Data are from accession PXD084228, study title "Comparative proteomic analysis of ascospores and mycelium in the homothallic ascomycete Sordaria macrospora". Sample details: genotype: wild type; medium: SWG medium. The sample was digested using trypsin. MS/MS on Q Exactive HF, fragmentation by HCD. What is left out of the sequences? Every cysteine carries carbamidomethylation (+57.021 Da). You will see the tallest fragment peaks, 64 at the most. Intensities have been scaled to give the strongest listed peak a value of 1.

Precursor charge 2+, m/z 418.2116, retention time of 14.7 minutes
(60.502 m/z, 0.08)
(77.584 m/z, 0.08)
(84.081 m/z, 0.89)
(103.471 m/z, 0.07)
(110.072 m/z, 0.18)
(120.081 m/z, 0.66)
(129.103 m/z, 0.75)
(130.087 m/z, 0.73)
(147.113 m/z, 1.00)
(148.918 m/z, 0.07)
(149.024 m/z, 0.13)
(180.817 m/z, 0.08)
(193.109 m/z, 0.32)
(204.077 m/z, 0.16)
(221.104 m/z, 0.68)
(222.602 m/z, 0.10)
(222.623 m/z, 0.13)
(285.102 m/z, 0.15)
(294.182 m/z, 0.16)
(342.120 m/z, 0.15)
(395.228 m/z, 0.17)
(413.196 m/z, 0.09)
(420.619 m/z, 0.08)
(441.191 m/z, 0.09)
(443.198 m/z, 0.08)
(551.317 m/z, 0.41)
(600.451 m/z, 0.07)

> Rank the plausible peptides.
  M(+15.99)HGVTFK (confident, 99%)

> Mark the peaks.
{"147.113": "y1", "84.081": "immonium K-NH3", "129.103": "y1-H2O", "130.087": "y1-NH3", "221.104": "b2-CH4SO", "120.081": "immonium F", "551.317": "y5", "110.072": "immonium H", "395.228": "y3", "294.182": "y2", "285.102": "b2", "342.120": "b3", "413.196": "a4", "441.191": "b4"}

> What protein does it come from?
60S ribosomal protein L31 (SMACR_01613, A0A8S9A328), residues 31 to 37.